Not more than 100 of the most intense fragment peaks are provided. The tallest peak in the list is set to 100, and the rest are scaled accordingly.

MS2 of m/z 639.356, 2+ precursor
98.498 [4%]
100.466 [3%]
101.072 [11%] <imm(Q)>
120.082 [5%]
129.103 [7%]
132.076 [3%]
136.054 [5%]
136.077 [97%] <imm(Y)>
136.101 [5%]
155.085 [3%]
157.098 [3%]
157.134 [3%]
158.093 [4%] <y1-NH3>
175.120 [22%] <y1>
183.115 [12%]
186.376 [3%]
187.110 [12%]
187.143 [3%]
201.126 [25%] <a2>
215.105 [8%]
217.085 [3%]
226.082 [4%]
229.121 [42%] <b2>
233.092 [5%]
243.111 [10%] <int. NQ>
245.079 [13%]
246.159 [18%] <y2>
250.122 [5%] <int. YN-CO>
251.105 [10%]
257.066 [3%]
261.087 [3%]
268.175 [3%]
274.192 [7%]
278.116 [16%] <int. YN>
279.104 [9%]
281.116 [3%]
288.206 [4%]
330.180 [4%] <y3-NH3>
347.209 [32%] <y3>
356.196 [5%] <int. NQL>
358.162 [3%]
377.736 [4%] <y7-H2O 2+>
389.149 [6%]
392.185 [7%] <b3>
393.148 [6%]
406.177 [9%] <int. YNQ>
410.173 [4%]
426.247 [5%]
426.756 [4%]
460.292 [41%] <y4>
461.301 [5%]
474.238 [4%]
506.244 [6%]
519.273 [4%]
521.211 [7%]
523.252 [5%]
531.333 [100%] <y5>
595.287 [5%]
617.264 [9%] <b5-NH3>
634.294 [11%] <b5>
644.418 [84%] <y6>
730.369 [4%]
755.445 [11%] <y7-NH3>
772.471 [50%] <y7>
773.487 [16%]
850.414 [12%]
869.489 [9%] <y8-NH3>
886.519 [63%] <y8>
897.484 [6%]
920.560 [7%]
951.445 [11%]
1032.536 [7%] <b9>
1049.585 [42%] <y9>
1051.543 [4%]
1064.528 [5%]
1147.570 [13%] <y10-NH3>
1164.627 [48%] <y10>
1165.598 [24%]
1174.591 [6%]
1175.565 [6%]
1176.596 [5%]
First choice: IDYNQLALTAR
Estimated confidence: secure, 99%
Matched intensity: 71% | Protein: Serine hydroxymethyltransferase, mitochondrial (SHMT2, P34897) | Residues: 204-214 | Protein's organism: Homo sapiens | Precursor neutral mass: 1276.697 Da | Termini: one end was not made by the enzyme

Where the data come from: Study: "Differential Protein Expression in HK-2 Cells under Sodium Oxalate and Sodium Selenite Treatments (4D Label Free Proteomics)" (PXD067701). Sample from Homo sapiens. The sample: strain: HK-2; material: cells; treatment: sodium oxalate. The digest was prepared with trypsin. MS2 spectra: HCD, acquired on Q Exactive.